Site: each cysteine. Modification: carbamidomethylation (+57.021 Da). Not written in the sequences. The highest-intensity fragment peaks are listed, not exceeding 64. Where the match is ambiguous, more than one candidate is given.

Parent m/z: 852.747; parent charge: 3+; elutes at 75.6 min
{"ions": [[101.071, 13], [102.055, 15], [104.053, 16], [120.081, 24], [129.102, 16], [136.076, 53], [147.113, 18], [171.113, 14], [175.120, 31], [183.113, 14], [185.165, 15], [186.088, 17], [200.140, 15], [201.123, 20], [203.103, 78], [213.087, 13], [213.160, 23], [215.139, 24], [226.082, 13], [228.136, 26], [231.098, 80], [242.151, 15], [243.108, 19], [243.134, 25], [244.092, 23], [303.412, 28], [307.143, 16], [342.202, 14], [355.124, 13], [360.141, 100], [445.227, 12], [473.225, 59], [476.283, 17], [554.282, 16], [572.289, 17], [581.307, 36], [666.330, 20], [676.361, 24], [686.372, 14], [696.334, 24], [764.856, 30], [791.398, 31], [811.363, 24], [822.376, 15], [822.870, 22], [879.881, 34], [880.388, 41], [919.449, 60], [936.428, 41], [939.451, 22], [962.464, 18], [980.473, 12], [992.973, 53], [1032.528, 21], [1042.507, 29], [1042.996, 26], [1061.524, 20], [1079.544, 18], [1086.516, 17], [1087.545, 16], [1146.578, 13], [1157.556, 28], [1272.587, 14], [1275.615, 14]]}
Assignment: TEELVLLDN[Deamidated]GAGADAFKDDGVYSR, probability 0.98
Modifications: deamidation on N9; Elemental formula: C110H170N28O42; Share of listed intensity explained: 65%; Bond coverage: 16 of 23; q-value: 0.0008; Neutral mass: 2555.219 Da
Ion assignments: {"y1": 175.120, "y5": 581.307, "y6": 696.334, "y7": 811.363, "y8": 939.451, "y9": 1086.516, "y10": 1157.556, "y11": 1272.587, "y15^2": 764.856, "y16^2": 822.376, "y17^2": 879.881, "y18^2": 936.428, "y19^2": 992.973, "y20^2": 1042.507, "b2": 231.098, "b3": 360.141, "b4": 473.225, "b5": 572.289, "b2-H2O": 213.087, "b5-H2O": 554.282, "a2": 203.103, "a4": 445.227, "int LV-CO": 185.165, "int GAG": 186.088, "int LV": 213.160, "int EL-CO": 215.139, "int EL": 243.134, "int N[Deamidated]GA": 244.092, "int ELV": 342.202, "immonium E": 102.055, "immonium F": 120.081, "immonium Y": 136.076, "y16^2 13C": 822.870, "y17^2 13C": 880.388}

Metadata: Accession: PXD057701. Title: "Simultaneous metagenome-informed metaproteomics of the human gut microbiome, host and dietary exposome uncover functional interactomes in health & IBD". Species listed for the study: Homo sapiens and Mus musculus. Protein digestion was performed with trypsin. Fragmentation mode: HCD.